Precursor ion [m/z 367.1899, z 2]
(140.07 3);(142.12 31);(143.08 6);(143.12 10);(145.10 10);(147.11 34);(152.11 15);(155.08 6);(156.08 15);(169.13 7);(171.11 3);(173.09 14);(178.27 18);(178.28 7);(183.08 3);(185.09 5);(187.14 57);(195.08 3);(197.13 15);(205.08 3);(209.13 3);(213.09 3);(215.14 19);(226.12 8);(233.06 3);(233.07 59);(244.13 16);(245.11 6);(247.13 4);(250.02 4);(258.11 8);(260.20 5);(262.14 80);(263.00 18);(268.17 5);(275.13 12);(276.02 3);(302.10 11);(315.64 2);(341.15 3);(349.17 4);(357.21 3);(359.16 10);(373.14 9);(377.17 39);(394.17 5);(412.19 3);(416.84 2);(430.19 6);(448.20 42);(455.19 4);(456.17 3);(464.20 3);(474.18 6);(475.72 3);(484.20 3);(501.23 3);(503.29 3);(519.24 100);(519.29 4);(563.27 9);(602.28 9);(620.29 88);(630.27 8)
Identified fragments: y1 = 147.11 | y2 = 262.14 | y3 = 377.17 | y4 = 448.20 | y5 = 519.24 | y6 = 620.29 | b2 = 215.14 | b4 = 357.21 | y2-H2O = 244.13 | y2-NH3 = 245.11 | y3-H2O = 359.16 | y4-H2O = 430.19 | y5-H2O = 501.23 | y6-H2O = 602.28 | b2-H2O = 197.13 | b3-H2O = 268.17 | a2 = 187.14 | int AA = 143.08 | int TA-CO = 145.10 | int TA-H2O = 155.08 | int TA = 173.09 | int AAD = 258.11 | int ADD = 302.10 | int AADD = 373.14
Best hit: LTAADDK
Posterior probability: 99%
Modified residues: none | Share of listed intensity explained: 66% | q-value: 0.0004

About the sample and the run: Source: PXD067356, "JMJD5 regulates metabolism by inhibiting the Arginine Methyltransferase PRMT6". Species in the dataset: Homo sapiens and Mus musculus. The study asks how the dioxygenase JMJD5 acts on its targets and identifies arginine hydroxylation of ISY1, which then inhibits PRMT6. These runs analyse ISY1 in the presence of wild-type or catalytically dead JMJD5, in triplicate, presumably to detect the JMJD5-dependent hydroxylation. Sample conditions: genotype: JMJD5 wild type. Cleavage enzyme: trypsin. Which instrument and fragmentation? Orbitrap Fusion Lumos and HCD.